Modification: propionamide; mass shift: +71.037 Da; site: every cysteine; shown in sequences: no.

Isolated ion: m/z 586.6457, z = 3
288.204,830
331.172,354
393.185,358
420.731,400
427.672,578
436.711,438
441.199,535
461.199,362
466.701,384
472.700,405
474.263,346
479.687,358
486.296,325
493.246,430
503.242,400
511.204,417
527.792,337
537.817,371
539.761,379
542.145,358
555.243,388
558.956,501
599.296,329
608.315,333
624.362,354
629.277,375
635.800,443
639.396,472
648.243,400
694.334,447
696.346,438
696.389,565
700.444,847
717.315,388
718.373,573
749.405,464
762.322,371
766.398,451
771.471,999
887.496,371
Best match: QEEVCVIDALLADIR (fairly confident, 90%)
Modifications: only the fixed ones | Formula: C75H128N20O26S | Mass error: +7.0 ppm | Share of listed intensity explained: 17% | Bonds covered: 4 of 14 | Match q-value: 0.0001 | From protein: Inverted formin-2 (INF2, Q27J81) | Location: 967-981 | Species: Homo sapiens | Measured neutral mass: 1756.915 Da | Residues the ladder does not order: Q1-D8, A12-D13, I14-R15
Assignments:
771.471: y7
700.444: y6
288.204: y2
474.263: y4

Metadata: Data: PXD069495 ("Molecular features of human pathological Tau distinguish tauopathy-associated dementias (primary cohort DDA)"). Species sampled: Homo sapiens. Digested with trypsin. MS instrument: timsTOF Pro.